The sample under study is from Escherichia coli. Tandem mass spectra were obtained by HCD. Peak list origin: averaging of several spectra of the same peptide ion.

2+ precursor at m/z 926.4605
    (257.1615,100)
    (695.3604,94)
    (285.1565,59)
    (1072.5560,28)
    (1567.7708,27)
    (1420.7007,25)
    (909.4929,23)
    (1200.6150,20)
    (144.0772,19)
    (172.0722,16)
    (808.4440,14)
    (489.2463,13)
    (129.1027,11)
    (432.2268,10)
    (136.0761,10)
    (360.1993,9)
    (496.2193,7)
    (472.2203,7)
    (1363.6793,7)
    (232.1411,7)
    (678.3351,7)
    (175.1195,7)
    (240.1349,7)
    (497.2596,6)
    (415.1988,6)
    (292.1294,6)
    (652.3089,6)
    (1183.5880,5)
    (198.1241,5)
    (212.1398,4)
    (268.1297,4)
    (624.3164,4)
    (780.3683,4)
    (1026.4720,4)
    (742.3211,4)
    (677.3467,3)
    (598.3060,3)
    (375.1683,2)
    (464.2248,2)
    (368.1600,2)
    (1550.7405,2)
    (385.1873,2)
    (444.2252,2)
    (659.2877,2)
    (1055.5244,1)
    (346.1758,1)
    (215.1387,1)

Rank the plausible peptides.
#1 (+57.02)-NIFGYQYTIPTHQGR (confidence 99%)

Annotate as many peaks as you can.
175.1195 = y1 | 232.1411 = y2 | 360.1993 = y3 | 497.2596 = y4 | 598.3060 = y5 | 695.3604 = y6 | 808.4440 = y7 | 909.4929 = y8 | 1072.5560 = y9 | 1200.6150 = y10 | 1363.6793 = y11 | 1420.7007 = y12 | 1567.7708 = y13 | 172.0722 = b1 | 285.1565 = b2 | 432.2268 = b3 | 489.2463 = b4 | 652.3089 = b5 | 780.3683 = b6 | 677.3467 = y6-H2O | 678.3351 = y6-NH3 | 1055.5244 = y9-NH3 | 1183.5880 = y10-NH3 | 1550.7405 = y13-NH3 | 268.1297 = b2-NH3 | 415.1988 = b3-NH3 | 472.2203 = b4-NH3 | 1026.4720 = b8-H2O | 144.0772 = a1 | 257.1615 = a2 | 624.3164 = a5 | 215.1387 = int(TI) | 292.1294 = int(YQ) | 368.1600 = int(FGY) | 464.2248 = int(PTHQ) | 496.2193 = int(FGYQ) | 136.0761 = imm Y